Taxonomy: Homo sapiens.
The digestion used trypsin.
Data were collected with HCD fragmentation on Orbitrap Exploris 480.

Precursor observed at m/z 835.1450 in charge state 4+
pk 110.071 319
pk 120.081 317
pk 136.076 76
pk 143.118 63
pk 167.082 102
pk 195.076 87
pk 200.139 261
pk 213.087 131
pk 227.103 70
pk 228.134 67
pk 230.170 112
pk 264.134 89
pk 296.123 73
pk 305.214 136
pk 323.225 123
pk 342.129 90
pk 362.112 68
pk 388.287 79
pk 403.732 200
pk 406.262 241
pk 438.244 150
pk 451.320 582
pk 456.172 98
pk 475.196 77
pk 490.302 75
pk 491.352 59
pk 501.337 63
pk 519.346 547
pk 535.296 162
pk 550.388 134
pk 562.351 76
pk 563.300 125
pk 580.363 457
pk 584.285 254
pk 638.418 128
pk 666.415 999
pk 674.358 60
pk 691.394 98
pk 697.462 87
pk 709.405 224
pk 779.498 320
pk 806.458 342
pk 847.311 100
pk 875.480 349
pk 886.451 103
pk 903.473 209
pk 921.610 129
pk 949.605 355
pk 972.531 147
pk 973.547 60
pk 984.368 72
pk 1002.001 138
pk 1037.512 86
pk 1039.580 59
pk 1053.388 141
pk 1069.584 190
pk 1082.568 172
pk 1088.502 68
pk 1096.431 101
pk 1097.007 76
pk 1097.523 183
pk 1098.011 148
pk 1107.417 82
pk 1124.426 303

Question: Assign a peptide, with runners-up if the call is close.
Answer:
#1 (tmtpro)-TLFLGIPDENFEDHS(ph)APPS(ph)PEEK(tmtpro), probability 99%

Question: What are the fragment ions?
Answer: 666.415 (b3), 451.320 (y1), 519.346 (b2), 580.363 (y2), 949.605 (b6), 875.480 (y5-H3PO4), 806.458 (y4), 779.498 (b4), 110.071 (immonium H), 120.081 (immonium F), 584.285 (y7++), 406.262 (b1), 709.405 (y3), 403.732 (y4++), 1069.584 (y7-H3PO4), 535.296 (y7-H3PO4++), 438.244 (y5-H3PO4++), 972.531 (y6-H3PO4), 305.214 (cleaved tag), 213.087 (int PD), 921.610 (a6), 638.418 (a3), 691.394 (y3-H2O), 456.172 (int PDEN), 342.129 (int PDE), 562.351 (y2-H2O), 227.103 (int PE), 362.112 (int PPS(ph)), 501.337 (b2-H2O), 491.352 (a2)

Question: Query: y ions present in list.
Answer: y1, y2, y3, y4 and y7.